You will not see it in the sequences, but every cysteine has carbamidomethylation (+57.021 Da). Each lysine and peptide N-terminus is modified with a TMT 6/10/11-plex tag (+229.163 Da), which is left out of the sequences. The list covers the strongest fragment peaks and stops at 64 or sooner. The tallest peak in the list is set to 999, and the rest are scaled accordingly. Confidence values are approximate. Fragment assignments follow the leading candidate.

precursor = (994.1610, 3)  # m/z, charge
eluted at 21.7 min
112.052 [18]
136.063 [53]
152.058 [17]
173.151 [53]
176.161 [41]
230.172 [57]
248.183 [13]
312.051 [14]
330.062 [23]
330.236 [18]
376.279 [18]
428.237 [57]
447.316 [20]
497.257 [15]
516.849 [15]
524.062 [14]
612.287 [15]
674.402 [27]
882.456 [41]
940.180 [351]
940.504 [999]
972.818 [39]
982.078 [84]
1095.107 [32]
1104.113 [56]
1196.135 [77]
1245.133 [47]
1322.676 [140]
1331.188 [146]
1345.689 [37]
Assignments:
y1	376.279
y2	447.316
y5++	516.849
y8++	674.402
y11++	982.078
y13++	1104.113
y15++	1245.133
y13-H2O++	1095.107
y15-H3PO4++	1196.135
b2-CH4SO	428.237
tag ion	230.172
Possible identities:
1) M[+15.9949]DS[+79.9663]DEDEKEGEEEKVAK (90%)
Chemical formula: C110[13C]16H207N24[15N]4O49PS; Theoretical neutral mass: 2979.4443 Da; Mass error: +5.6 ppm; Matched intensity: 19%; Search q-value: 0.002

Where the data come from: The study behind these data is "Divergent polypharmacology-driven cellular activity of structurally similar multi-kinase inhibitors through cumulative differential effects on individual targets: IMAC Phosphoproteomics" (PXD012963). The sample was prepared from Homo sapiens. Experimental condition: strain: NCI-H1155; material: cells; health: lung cancer cell line; dose: 1 µM; time: 3 h; extract: IMAC phosphopeptide enrichment; tmt channels: DMSO vehicle, foretinib, cabozantinib (duplicates each). Protease for the digest: trypsin. Data were collected on Q Exactive.